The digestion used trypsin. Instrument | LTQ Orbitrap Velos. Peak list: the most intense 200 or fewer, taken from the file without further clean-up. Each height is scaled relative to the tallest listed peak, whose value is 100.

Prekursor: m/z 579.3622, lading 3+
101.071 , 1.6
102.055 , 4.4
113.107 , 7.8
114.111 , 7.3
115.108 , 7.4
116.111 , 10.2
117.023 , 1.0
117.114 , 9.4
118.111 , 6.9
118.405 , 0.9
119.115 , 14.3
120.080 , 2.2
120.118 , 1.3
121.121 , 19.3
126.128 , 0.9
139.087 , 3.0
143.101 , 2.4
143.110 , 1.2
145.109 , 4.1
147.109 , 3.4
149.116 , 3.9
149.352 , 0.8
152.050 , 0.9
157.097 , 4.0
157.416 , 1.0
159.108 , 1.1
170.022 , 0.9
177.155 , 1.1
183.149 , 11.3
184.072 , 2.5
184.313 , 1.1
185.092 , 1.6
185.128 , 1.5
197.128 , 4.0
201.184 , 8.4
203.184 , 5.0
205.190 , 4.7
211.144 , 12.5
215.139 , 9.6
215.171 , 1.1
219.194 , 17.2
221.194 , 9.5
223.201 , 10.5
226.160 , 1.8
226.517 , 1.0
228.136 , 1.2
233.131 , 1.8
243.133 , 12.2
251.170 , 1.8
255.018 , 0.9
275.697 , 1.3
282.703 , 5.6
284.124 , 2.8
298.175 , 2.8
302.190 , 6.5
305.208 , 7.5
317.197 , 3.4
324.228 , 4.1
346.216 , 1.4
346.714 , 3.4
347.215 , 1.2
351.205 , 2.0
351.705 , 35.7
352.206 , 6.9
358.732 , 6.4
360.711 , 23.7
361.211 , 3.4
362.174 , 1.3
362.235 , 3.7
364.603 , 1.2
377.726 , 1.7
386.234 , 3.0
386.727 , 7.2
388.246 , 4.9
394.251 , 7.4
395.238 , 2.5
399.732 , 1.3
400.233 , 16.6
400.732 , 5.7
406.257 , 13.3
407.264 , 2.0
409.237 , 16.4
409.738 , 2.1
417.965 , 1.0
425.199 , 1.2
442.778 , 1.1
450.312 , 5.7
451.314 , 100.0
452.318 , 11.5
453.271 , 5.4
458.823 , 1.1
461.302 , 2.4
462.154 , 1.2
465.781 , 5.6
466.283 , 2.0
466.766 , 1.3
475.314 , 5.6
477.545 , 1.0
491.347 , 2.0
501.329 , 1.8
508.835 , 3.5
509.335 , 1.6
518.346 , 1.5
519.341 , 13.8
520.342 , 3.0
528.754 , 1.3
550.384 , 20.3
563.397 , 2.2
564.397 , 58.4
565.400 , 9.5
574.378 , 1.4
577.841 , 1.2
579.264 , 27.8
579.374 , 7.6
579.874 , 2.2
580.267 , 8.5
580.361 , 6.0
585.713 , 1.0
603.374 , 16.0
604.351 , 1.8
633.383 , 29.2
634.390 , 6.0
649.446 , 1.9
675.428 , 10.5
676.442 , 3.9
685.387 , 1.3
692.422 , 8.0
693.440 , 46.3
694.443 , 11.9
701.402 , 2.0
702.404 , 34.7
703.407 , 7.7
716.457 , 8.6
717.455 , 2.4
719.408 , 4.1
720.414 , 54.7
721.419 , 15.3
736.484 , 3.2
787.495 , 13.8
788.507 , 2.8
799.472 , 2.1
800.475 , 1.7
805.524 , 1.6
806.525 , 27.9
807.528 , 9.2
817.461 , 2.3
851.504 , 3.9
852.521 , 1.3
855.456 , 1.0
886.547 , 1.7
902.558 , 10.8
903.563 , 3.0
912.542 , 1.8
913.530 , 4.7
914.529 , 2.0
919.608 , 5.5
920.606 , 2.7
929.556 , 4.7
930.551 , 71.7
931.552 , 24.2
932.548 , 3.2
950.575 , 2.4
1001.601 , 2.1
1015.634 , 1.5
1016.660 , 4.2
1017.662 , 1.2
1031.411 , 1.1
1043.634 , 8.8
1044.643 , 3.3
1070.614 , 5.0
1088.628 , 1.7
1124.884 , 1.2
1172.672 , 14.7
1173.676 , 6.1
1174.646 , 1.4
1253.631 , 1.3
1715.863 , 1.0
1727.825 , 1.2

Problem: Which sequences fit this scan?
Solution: (+304.21)-TLNSPLLEIK(+304.21)
Estimated confidence: 99%
Lower-ranked matches: -

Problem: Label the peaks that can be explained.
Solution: 102.055 = imm(E), 113.107 = reporter ion, 114.111 = reporter ion, 115.108 = reporter ion, 116.111 = reporter ion, 117.114 = reporter ion, 118.111 = reporter ion, 119.115 = reporter ion, 120.118 = reporter ion, 121.121 = reporter ion, 157.097 = internal-SP-CO, 183.149 = internal-PL-CO, 185.092 = internal-SP, 211.144 = internal-PL, 215.139 = internal-LE-CO, 226.160 = y1^2+, 243.133 = internal-LE, 282.703 = y2^2+, 298.175 = internal-SPL, 305.208 = cleaved tag, 324.228 = internal-PLL, 406.257 = b1, 407.264 = b1 M+1, 451.314 = y1, 452.318 = y1 M+1, 453.271 = internal-PLLE, 491.347 = a2, 501.329 = b2-H2O, 508.835 = y6^2+, 509.335 = y6^2+ M+1, 519.341 = b2, 520.342 = b2 M+1, 564.397 = y2, 565.400 = y2 M+1, 633.383 = b3, 634.390 = b3 M+1, 675.428 = y3-H2O, 692.422 = a4, 693.440 = y3, 694.443 = y3 M+1, 702.404 = b4-H2O, 703.407 = b4-H2O M+1, 720.414 = b4, 721.419 = b4 M+1, 806.525 = y4, 807.528 = y4 M+1, 817.461 = b5, 902.558 = a6, 903.563 = a6 M+1, 912.542 = b6-H2O, 913.530 = b6-NH3, 914.529 = b6-NH3 M+1, 919.608 = y5, 920.606 = y5 M+1, 930.551 = b6, 931.552 = b6 M+1, 932.548 = b6 M+2, 1015.634 = a7, 1016.660 = y6, 1017.662 = y6 M+1, 1043.634 = b7, 1044.643 = b7 M+1, 1172.672 = b8, 1173.676 = b8 M+1